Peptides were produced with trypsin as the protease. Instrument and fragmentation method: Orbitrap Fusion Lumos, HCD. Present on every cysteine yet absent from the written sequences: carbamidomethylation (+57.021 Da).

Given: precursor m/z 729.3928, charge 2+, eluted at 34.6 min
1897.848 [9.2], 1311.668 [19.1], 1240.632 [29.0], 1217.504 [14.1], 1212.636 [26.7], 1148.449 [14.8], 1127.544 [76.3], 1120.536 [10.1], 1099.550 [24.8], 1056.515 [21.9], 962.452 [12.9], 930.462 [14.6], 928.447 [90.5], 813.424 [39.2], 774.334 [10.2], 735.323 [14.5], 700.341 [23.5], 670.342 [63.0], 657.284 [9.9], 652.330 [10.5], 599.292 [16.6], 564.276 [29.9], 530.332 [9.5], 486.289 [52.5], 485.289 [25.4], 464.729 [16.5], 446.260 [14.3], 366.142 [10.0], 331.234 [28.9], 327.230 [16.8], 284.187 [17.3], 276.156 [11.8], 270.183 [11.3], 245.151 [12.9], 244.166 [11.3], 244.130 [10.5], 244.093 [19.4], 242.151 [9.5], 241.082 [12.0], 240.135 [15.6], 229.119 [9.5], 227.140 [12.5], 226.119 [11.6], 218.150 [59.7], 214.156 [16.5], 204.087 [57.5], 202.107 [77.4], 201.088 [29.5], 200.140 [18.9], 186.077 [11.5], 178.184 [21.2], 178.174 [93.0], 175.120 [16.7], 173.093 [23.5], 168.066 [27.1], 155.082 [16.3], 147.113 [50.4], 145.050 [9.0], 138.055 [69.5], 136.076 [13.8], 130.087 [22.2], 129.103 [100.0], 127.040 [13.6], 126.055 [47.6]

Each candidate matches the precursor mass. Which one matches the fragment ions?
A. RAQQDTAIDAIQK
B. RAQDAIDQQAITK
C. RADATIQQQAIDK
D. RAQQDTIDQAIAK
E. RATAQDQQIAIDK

D, which is RAQQDTIDQAIAK. How many b and y ions match? 4 for A, 2 for B, 3 for C, 14 for D and 3 for E.

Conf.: secure, 99%
Assignments: [(147.113, "y_1"), (218.150, "y_2"), (331.234, "y_3"), (530.332, "y_5"), (599.292, "b_5"), (700.341, "b_6"), (813.424, "b_7"), (928.447, "b_8"), (464.729, "b_8++"), (1056.515, "b_9"), (1127.544, "b_10"), (564.276, "b_10++"), (1240.632, "b_11"), (1311.668, "b_12"), (129.103, "y_1-H2O"), (130.087, "y_1-NH3"), (200.140, "y_2-H2O"), (1212.636, "y_11-H2O"), (1099.550, "a_10")]